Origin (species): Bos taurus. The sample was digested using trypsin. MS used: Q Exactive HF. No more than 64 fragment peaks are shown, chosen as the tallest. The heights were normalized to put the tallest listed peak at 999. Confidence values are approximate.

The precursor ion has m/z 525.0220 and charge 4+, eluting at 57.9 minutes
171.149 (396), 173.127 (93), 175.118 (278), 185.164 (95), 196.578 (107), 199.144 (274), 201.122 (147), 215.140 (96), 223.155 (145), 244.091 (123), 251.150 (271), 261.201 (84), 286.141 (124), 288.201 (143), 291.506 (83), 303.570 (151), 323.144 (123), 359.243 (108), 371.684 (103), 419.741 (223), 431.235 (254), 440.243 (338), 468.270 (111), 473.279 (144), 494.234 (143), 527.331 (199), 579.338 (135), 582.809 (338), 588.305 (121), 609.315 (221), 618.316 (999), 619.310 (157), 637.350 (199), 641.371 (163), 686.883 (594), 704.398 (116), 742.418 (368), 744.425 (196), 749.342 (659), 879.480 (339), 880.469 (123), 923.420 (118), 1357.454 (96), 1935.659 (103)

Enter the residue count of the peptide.
19 amino acid residues.

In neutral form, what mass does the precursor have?
2096.059 Da, obtained as 4 × (m/z − 1.00728).

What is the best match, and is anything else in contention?
HIFYGMIADGIHTNPAALR 99%

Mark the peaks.
- y1+, 175.118
- y2+, 288.201
- y3+, 359.243
- y5+, 527.331
- y6+, 641.371
- y7+, 742.418
- y8+, 879.480
- y8++, 440.243
- y11++, 582.809
- y12++, 618.316
- b2+, 251.150
- b6+, 749.342
- y8-H2O++, 431.235
- y12-H2O++, 609.315
- a2+, 223.155
- internal-ADG, 244.091
- internal-DGI, 286.141